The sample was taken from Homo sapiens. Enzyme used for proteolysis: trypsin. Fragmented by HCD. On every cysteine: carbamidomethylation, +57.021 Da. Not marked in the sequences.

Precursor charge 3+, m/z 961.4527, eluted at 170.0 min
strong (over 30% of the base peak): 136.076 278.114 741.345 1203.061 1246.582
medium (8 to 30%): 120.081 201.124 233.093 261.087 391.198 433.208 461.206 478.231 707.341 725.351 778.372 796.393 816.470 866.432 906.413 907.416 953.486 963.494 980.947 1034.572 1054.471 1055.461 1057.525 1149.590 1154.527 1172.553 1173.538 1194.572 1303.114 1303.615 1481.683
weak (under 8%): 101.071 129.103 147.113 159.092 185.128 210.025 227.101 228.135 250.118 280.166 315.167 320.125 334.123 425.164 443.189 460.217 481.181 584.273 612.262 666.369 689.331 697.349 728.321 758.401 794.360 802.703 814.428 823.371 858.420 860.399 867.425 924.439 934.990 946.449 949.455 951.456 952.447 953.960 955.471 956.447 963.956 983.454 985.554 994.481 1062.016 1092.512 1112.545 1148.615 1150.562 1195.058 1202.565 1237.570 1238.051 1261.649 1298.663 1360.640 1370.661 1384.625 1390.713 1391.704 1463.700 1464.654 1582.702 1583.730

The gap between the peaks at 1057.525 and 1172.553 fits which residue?
Taking the difference yields 115.028, in agreement with aspartate (D), residue mass 115.027.

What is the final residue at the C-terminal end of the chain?
Residue: lysine (K).

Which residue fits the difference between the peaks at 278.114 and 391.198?
The two peaks differ by 113.084; this matches leucine or isoleucine (L/I), residue mass 113.084.

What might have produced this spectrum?
YNLSPSIFFCATPPDDGNLCRFYK 99%

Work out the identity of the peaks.
120.081 (immonium F), 129.103 (y1-H2O), 136.076 (immonium Y), 147.113 (y1), 201.124 (int(LS)), 228.135 (int(NL)), 250.118 (a2), 261.087 (b2-NH3), 278.114 (b2), 315.167 (int(NLS)), 391.198 (b3), 425.164 (int(PPDD)), 460.217 (b4-H2O), 461.206 (b4-NH3), 478.231 (b4), 612.262 (int(PDDGNL)), 741.345 (y12^2+), 980.947 (y16^2+), 1054.471 (y17^2+), 1057.525 (y8), 1154.527 (y19^2+), 1172.553 (y9), 1203.061 (y20^2+), 1237.570 (y21-H2O^2+), 1238.051 (y21-NH3^2+), 1246.582 (y21^2+), 1303.114 (y22^2+), 1303.615 (y22^2+ M+1), 1384.625 (y11), 1464.654 (y12-NH3), 1481.683 (y12)

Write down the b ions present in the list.
b2, b3 and b4.

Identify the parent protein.
Sorbitol dehydrogenase (SORD, Q00796), residues 111 to 134.

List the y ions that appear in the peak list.
y1, y8, y9, y11, y12, y16, y17, y19, y20, y21 and y22.